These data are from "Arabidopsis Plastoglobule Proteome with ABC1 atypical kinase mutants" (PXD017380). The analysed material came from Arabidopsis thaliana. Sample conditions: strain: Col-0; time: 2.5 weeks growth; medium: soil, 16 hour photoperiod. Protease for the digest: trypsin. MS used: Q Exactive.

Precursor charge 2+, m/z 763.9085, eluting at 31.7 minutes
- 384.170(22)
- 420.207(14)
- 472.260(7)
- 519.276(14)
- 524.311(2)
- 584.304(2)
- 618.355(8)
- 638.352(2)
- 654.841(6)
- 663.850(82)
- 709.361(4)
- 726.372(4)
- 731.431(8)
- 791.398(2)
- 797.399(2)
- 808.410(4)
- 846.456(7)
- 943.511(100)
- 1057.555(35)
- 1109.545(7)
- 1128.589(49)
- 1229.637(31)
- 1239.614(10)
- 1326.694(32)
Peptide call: SLPTANPDLVVSDAK
Confidence: confident
Alternatives: -
PTMs: none
Elemental formula: C66H111N17O24
Calculated mass: 1525.7988 Da
Precursor mass error: +2.4 ppm
Intensity explained: 86%
Bond coverage: 9 of 14
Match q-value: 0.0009
Precursor neutral mass: 1525.802 Da
Peptide ends: one end was not made by the enzyme
Stretches of unproven order: S1-L2, L9-V10, S12-K15
Peak labels:
y4: 420.207
y5: 519.276
y7: 731.431
y8: 846.456
y9: 943.511
y9++: 472.260
y10: 1057.555
y11: 1128.589
y12: 1229.637
y13: 1326.694
y13++: 663.850
b6: 584.304
y13-H2O++: 654.841
internal-PDLVV: 524.311